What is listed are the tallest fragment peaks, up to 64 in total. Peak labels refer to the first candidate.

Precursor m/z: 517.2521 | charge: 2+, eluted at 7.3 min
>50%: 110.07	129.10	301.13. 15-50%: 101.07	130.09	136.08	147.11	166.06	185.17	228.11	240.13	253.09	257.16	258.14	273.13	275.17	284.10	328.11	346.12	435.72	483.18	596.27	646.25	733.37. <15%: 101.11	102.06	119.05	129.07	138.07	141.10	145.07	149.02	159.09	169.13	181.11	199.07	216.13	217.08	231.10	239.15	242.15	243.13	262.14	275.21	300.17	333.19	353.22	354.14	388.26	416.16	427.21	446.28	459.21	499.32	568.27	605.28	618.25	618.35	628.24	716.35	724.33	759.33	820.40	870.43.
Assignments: [(147.11, "y(1)"), (275.17, "y(2)"), (388.26, "y(3)"), (618.35, "y(5)"), (733.37, "y(6)"), (870.43, "y(7)"), (435.72, "y(7)++"), (301.13, "b(2)"), (416.16, "b(3)"), (646.25, "b(5)"), (759.33, "b(6)"), (129.10, "y(1)-H2O"), (130.09, "y(1)-NH3"), (257.16, "y(2)-H2O"), (258.14, "y(2)-NH3"), (716.35, "y(6)-NH3"), (427.21, "y(7)-NH3++"), (628.24, "b(5)-H2O"), (273.13, "a(2)"), (618.25, "a(5)"), (199.07, "int. DT-H2O"), (217.08, "int. DT"), (231.10, "int. TE"), (242.15, "int. LQ"), (243.13, "int. EL"), (253.09, "int. HD"), (328.11, "int. DTE-H2O"), (346.12, "int. DTE"), (354.14, "int. HDT"), (459.21, "int. DTEL"), (483.18, "int. HDTE"), (101.07, "imm(Q)"), (101.11, "imm(K)"), (102.06, "imm(E)"), (110.07, "imm(H)"), (136.08, "imm(Y)")]
Suggested sequence: YHDTELQK
Assignment confidence: 0.99
Chemical formula: C45H68N12O16 | Theoretical neutral mass: 1032.4876 Da | Precursor mass error: +2.0 ppm | Share of listed intensity explained: 77% | Bond coverage: 6 of 7 | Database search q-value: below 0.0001 | Source protein: Protein Aster-B (Gramd1b, Q80TI0) | Organism: Mus musculus | Measured neutral mass: 1032.490 Da | Order not shown by the fragments: T4-E5

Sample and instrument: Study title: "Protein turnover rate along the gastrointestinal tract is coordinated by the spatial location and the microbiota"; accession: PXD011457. The biological source of the sample is Mus musculus. Cleaved with trypsin. Fragmentation used: HCD.